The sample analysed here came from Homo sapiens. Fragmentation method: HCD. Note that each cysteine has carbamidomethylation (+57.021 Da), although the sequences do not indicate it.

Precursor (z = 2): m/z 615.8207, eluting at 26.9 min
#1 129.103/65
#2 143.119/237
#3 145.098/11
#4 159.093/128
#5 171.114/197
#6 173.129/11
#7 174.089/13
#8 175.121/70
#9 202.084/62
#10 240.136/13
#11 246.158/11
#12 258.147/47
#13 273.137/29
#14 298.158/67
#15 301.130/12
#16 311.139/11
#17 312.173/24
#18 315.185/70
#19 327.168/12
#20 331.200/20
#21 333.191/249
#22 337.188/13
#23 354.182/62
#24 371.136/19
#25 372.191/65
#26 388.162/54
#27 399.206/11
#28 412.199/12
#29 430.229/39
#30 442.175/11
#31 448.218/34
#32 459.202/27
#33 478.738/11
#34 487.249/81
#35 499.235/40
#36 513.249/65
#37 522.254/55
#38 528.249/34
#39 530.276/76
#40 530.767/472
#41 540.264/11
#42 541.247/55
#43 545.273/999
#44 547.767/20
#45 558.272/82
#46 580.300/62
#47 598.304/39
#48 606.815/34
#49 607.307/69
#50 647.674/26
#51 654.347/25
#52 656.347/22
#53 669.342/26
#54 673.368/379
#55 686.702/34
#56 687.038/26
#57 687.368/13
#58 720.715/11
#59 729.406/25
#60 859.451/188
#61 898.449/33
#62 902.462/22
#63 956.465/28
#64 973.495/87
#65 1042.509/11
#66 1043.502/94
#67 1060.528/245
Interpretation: AVSNWKPDSAR [99%]
Formula: C53H83N17O17; Monoisotopic mass: 1229.6153 Da; Precursor mass error: +9.4 ppm; Intensity explained: 88%; Precursor neutral mass: 1229.627 Da; Order not fixed by the main ion series: none
Ions assigned: y5+ at 545.273, y9++ at 530.767, y6+ at 673.368, y3+ at 333.191, y9+ at 1060.528, a2+ at 143.119, b2+ at 171.114, y7+ at 859.451, imm(W) at 159.093, y9-NH3+ at 1043.502, y8+ at 973.495, b5+ at 558.272, y8++ at 487.249, a5+ at 530.276, y1+ at 175.121, internal-WK at 315.185, parent-NH3++ at 607.307, b4+ at 372.191, y10++ at 580.300, b4-H2O+ at 354.182, internal-SN at 202.084, b5-NH3+ at 541.247, y9-NH3++ at 522.254, internal-SNW at 388.162, b3+ at 258.147, y7++ at 430.229, parent-H2O++ at 606.815, y5-NH3+ at 528.249, y4+ at 448.218, b8+ at 898.449, y5++ at 273.137, y8-NH3+ at 956.465, b6-NH3+ at 669.342, y6-NH3+ at 656.347, y6++ at 337.188, b3-H2O+ at 240.136, internal-SN-CO at 174.089, internal-NW at 301.130, y9-H2O+ at 1042.509, y8-NH3++ at 478.738, b5-H2O+ at 540.264, y2+ at 246.158